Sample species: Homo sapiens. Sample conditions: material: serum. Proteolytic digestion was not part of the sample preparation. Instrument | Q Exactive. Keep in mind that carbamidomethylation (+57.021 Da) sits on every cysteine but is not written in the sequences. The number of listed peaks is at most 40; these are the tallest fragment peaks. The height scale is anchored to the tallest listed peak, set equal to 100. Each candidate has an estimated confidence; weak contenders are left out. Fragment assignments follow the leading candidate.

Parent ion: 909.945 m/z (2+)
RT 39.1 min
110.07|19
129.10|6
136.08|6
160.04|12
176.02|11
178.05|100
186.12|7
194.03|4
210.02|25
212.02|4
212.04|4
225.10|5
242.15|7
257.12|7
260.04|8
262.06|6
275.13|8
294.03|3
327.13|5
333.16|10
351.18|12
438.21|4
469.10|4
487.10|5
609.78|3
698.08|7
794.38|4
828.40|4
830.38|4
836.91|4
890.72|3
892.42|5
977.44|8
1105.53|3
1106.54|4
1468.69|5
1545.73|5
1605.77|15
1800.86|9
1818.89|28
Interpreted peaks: {"immonium H": 110.07, "immonium Y": 136.08, "a2": 186.12, "y3-H2O": 257.12, "y3": 275.13, "b3-H2O": 333.16, "b3": 351.18, "b4": 438.21, "y14-H2O²⁺": 794.38, "b14-NH3²⁺": 828.40, "b8": 830.38, "b14²⁺": 836.91, "b9": 977.44, "b10": 1105.53, "y13": 1468.69, "y14": 1605.77}
Hits:
#1 NVHSGSTFFKYYLQGA (0.99)
Elemental formula: C85H119N21O24
Calculated mass: 1817.8737 Da
Intensity explained: 30%
Backbone bonds with an ion: 8 of 15
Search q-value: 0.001
Protein match: Inter-alpha-trypsin inhibitor heavy chain H4 (ITIH4, Q14624)